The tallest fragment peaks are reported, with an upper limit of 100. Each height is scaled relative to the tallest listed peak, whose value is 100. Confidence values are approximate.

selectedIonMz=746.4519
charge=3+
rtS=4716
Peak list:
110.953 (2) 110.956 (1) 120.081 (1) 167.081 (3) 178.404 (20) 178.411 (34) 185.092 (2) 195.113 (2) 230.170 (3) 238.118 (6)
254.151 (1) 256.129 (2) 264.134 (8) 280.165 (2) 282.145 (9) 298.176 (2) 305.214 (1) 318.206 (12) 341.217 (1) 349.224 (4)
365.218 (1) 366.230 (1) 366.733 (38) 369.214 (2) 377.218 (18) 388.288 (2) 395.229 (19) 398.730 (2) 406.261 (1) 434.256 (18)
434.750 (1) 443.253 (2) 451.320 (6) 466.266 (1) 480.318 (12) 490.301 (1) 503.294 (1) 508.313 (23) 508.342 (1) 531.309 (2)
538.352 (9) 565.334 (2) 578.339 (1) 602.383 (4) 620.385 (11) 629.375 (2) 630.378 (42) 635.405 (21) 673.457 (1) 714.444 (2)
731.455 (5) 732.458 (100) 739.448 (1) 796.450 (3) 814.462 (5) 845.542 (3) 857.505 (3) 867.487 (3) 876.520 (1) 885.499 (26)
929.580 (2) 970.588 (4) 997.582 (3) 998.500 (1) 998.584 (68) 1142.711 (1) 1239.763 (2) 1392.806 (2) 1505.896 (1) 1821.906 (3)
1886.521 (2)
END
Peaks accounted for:
- int(PS-H2O), 167.08
- int(PS), 185.09
- int(PP), 195.11
- int(PSA-H2O), 238.12
- int(PSA), 256.13
- int(PPS-H2O), 264.13
- int(PSL-H2O), 280.17
- int(PPS), 282.15
- int(PSL), 298.18
- intact tag, 305.21
- y(3) 2+, 318.21
- y(4) 2+, 366.73
- int(PSAL), 369.21
- int(LPPS), 395.23
- a(1), 406.26
- b(1), 434.26
- y(1), 451.32
- int(PSALP), 466.27
- int(PPSLI), 508.31
- b(2), 531.31
- y(2), 538.35
- int(PVPSAL), 565.33
- a(3), 602.38
- y(9) 2+, 620.39
- b(3), 630.38
- y(3), 635.41
- y(4)-H2O, 714.44
- y(4), 732.46
- b(5)-H2O, 796.45
- b(5), 814.46
- y(5), 845.54
- a(6), 857.51
- b(6)-H2O, 867.49
- b(6), 885.50
- a(7), 970.59
- b(7), 998.58
- y(8), 1142.71
- y(9), 1239.76
- b(11), 1392.81
- b(12), 1505.90
Best hit: [+304.2071]-EPVPSALPPSLIPPSK[+304.2071]
Match confidence: secure
Also possible: none in contention
Modifications: a TMTpro tag on the N-terminus and a TMTpro tag on K16
Calculated monoisotopic mass: 2236.3328 Da
Share of listed intensity explained: 78%
Bonds covered: 12 of 15
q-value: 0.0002
Species: Homo sapiens
Neutral mass: 2236.334 Da

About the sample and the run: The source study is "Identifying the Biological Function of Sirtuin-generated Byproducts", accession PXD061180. Derived from Homo sapiens. The sample: strain: HCT116; material: cell lysate; extract: soluble fraction after 48-58 °C heat gradient; multiplexed treatments: water control, O-acetyl-ADP-ribose, ADP-ribose, nicotinamide, NAD, AMP (1 mM each). The digest was prepared with trypsin. Run on Orbitrap Fusion Lumos, fragmented with HCD.